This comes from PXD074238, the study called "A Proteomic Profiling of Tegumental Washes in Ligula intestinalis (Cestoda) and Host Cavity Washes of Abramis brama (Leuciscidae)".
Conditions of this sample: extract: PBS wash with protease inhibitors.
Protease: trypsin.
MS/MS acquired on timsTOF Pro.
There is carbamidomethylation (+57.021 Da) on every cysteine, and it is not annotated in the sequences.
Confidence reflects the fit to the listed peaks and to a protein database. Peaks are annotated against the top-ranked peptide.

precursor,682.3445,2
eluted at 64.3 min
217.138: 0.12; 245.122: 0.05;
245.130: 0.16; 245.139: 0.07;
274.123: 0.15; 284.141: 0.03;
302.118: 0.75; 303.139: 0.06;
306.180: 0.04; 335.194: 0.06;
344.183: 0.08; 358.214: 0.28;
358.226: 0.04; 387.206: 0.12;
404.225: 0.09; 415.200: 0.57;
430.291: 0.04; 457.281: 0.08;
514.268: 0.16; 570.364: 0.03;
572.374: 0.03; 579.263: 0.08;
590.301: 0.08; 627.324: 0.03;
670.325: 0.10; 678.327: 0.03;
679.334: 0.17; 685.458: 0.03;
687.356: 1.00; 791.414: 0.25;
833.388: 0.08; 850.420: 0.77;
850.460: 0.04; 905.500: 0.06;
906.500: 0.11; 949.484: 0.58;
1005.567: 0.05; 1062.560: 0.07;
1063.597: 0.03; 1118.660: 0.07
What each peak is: 404.23 y3 +TQR, 590.30 y4 +W, 687.36 y5 +P, 344.18 y5 2+, 850.42 y6 +Y, 949.48 y7 +V, 1062.56 y8 +I, 302.12 b2 +[Formyl]-CL, 415.20 b3 +I, 514.27 b4 +V, 670.33 y5-NH3, 833.39 y6-NH3, 274.12 a2, 387.21 a3, 284.14 int(PW)
Leading candidate: [Formyl]-CLIVYPWTQR - strong
Modified residues: formylation on the N-terminus | Calculated mass: 1362.6754 Da | Mass error: -0.7 ppm | Intensity explained: 70% | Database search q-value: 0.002 | Neutral mass: 1362.674 Da